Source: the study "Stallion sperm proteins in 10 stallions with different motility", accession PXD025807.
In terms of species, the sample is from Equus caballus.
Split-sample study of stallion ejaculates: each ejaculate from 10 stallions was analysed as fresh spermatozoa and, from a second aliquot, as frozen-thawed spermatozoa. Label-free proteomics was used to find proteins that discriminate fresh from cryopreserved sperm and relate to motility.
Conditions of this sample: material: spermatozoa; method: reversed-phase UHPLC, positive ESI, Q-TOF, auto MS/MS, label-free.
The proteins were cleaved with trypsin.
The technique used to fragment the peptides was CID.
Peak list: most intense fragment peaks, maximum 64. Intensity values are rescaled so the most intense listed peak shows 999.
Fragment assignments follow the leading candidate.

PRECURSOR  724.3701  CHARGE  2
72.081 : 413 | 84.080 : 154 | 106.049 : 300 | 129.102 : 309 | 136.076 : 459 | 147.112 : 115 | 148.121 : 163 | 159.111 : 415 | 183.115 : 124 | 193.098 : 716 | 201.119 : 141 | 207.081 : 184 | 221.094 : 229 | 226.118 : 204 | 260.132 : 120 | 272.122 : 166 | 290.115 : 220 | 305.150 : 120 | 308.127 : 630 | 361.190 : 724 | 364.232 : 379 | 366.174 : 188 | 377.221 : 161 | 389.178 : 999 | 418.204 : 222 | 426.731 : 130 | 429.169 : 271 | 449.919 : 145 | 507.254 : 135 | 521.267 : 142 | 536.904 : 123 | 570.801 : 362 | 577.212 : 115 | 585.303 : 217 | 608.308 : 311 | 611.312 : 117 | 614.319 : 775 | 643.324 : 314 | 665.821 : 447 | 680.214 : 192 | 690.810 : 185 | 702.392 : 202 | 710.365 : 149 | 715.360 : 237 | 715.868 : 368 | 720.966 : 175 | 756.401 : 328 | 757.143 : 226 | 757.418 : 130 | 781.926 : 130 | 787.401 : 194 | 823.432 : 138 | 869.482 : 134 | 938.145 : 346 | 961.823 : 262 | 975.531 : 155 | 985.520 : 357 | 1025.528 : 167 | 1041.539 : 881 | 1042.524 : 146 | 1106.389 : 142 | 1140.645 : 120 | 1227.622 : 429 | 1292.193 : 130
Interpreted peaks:
y1: 147.11
y3: 377.22
y5: 643.32
y6: 756.40
y7: 869.48
y9: 1041.54
y9 2+: 521.27
y10 2+: 570.80
y11: 1227.62
y11 2+: 614.32
b2: 221.09
b3: 308.13
y1-H2O: 129.10
y7-NH3 2+: 426.73
b3-H2O: 290.12
b4-H2O: 389.18
b8-H2O: 787.40
a2: 193.10
precursor-H2O 2+: 715.36
internal-VGD: 272.12
internal-LLH: 364.23
internal-HEV: 366.17
Imm-V: 72.08
Imm-K-NH3: 84.08
Imm-Y: 136.08
Best hit: GYSVGDLLHEVMK, 90%
Modifications: none; Molecular formula: C64H102N16O20S; Theoretical neutral mass: 1446.7177 Da; Precursor error: +5.5 ppm; Organism: Equus caballus